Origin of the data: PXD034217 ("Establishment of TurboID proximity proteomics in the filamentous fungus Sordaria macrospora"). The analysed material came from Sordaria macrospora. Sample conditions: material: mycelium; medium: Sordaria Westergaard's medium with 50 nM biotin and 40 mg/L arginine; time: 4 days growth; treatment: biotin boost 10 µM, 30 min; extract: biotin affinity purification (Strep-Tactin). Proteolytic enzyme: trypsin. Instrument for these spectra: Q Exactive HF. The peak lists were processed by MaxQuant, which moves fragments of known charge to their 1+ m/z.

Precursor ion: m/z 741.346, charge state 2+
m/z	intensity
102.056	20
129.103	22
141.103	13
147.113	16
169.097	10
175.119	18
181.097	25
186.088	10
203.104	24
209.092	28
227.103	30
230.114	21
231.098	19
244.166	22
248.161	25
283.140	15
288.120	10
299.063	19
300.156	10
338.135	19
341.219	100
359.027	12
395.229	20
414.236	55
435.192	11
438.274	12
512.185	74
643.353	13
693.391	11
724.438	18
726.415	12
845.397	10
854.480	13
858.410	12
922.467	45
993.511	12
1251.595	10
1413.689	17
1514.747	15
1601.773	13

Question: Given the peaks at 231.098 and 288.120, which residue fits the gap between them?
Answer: gap=57.022; residue=glycine (G); residue mass=57.021

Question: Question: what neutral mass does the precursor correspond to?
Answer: The calculation (m/z − 1.00728) × 2 returns 1480.677 Da.

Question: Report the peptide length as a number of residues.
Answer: Peptide length = 15 residues.

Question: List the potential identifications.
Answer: TEGSNAGGDGQITFK
Confidence: firm

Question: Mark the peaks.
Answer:
- 147.11: y1+
- 395.23: y3+
- 693.39: y6+
- 922.47: y9+
- 993.51: y10+
- 1251.60: y13+
- 231.10: b2+
- 288.12: b3+
- 129.10: y1-H2O+
- 203.10: a2+
- 102.06: imm. E

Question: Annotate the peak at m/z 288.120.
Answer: m/z 288.120 is identified as b3+, representing the first 3 residues (TEG), charge 1+.

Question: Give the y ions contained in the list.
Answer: y1, y3, y6, y9, y10 and y13.

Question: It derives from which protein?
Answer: Deubiquitination-protection protein dph1 (SMACR_00410, A0A8S8ZWH7), residues 2 to 16.